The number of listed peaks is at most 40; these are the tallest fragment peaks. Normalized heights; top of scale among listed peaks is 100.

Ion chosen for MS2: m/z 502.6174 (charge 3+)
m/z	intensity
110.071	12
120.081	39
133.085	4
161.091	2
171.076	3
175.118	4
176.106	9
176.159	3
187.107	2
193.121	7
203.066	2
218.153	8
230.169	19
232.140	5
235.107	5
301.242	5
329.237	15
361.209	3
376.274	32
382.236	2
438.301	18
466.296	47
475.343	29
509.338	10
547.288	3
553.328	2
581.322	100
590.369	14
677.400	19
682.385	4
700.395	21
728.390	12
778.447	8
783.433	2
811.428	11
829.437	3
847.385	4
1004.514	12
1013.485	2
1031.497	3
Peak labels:
581.322  b3
466.296  b2
120.081  imm F
376.274  y1
475.343  y2
700.395  a4
677.400  y4
230.169  whole tag
438.301  a2
329.237  b1
590.369  y3
728.390  b4
110.071  imm H
811.428  b5-H2O
778.447  y5
301.242  a1
1031.497  b7
829.437  b5
553.328  a3
1013.485  b7-H2O
203.066  SD internal
Match: [TMT6plex]-VHDFTSDVK[TMT6plex], 99%
Bond coverage: 8 of 8
Protein: VWFA domain-containing protein (NEMVEDRAFT_v1g98739, A7RZA7)
Precursor neutral mass: 1504.830 Da
Order taken from the database: none

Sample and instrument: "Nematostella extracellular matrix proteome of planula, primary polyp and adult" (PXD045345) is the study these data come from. The sample derives from Nematostella vectensis. Experimental condition: material: decellularized mesoglea (extracellular matrix). Cleavage enzyme: trypsin. Data acquired on Q Exactive.